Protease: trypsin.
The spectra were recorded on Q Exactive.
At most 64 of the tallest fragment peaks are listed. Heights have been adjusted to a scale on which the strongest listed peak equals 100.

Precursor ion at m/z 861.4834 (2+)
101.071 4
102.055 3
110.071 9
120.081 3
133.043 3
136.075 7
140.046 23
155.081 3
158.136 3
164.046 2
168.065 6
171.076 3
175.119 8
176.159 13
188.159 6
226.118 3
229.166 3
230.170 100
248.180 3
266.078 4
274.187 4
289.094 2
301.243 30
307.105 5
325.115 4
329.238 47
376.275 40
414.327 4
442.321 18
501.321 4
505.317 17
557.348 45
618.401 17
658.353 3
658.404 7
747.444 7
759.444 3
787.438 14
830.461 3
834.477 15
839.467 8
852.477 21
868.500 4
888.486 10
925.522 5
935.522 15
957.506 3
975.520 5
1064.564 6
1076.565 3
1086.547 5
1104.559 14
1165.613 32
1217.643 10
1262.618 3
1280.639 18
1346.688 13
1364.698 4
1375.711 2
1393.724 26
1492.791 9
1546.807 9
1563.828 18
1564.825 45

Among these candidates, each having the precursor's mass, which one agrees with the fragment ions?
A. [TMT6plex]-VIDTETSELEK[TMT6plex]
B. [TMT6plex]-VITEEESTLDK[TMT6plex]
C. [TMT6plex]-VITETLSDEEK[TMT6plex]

Best fit: A
Count of matched b and y ions: 19 for A, 6 for B and 8 for C.

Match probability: 99%
Matched peaks:
| m/z | ion |
|---|---|
| 102.06 | immonium E |
| 230.17 | tag ion |
| 301.24 | a1 |
| 329.24 | b1 |
| 376.28 | y1 |
| 414.33 | a2 |
| 442.32 | b2 |
| 505.32 | y2 |
| 557.35 | b3 |
| 618.40 | y3 |
| 747.44 | y4 |
| 759.44 | a5 |
| 787.44 | b5 |
| 834.48 | y5 |
| 852.48 | prec-18(2+) |
| 888.49 | b6 |
| 935.52 | y6 |
| 957.51 | b7-18 |
| 975.52 | b7 |
| 1064.56 | y7 |
| 1076.57 | a8 |
| 1086.55 | b8-18 |
| 1104.56 | b8 |
| 1165.61 | y8 |
| 1217.64 | b9 |
| 1262.62 | y9-18 |
| 1280.64 | y9 |
| 1346.69 | b10 |
| 1375.71 | y10-18 |
| 1393.72 | y10 |